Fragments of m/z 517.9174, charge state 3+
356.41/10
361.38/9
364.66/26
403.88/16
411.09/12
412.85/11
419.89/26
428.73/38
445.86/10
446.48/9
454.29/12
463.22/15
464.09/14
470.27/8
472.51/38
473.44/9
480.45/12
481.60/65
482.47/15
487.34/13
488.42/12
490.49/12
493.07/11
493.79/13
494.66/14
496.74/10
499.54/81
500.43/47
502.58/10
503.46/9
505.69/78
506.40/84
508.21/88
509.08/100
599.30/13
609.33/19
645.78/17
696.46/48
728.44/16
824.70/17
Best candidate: FHANEEQSELVDK[+6.0201]
Reliability: 99%
Modifications: a heavy SILAC label on K13; Molecular formula: C60[13C]6H100N18O25; Intensity explained: 23%; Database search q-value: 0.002; Protein match: RNA exonuclease NGL2 (NGL2, Q03264); Protein positions: 383-395; Stretches of unproven order: F1-N4, L10-K13
Matched peaks:
480.45 y4
609.33 y5
696.46 y6
824.70 y7
412.85 y7^2
470.27 b4
599.30 b5
728.44 b6
364.66 b6^2
428.73 b7^2
472.51 b8^2

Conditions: Taxonomy: Saccharomyces cerevisiae. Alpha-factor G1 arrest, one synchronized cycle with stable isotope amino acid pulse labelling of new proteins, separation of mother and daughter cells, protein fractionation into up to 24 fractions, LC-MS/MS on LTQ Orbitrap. Sample details: material: mother cells; treatment: alpha-factor synchronization; time: one cell cycle after G1 release; fraction: fraction 4. Proteins were proteolysed with trypsin. MS instrument: LTQ Orbitrap. Low-resolution MS/MS; allow 0.5 m/z on fragment masses.